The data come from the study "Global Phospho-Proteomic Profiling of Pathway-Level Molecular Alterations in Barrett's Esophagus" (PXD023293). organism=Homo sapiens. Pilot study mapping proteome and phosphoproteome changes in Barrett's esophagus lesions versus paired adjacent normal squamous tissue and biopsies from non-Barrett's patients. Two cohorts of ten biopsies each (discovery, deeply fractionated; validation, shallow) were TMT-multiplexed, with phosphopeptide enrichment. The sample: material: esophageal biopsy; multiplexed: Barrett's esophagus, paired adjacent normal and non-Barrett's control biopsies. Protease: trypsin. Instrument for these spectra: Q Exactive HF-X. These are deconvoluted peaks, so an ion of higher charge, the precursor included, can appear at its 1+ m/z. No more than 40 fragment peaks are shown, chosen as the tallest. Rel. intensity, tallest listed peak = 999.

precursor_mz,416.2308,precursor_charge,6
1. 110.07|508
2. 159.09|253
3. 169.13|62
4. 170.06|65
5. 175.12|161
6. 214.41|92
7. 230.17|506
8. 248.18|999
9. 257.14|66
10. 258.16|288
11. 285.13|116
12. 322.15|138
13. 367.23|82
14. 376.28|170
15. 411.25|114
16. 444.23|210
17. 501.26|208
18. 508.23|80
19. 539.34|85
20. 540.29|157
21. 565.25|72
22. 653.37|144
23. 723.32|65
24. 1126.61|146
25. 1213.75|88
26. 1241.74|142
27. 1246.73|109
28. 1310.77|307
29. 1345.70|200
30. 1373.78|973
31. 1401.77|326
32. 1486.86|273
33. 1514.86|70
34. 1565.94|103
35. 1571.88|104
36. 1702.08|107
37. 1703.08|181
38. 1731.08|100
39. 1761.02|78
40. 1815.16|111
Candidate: HFVDSHHQK[TMT6plex]PVNAIIEHVR, 90%
PTMs: a TMT 6/10/11-plex tag on K9 | Precursor mass error: +0.5 ppm | Backbone bonds with an ion: 7 of 18 | Taxon: Homo sapiens | Residues whose order the peaks leave open: H1-F2, V3-H6, H7-K9, P10-I14, H17-V18
Peak labels: {"110.07": "immonium H", "230.17": "intact tag", "1345.70": "b9", "175.12": "y1", "540.29": "y4", "653.37": "y5", "285.13": "b2", "411.25": "y3", "257.14": "a2", "723.32": "b6"}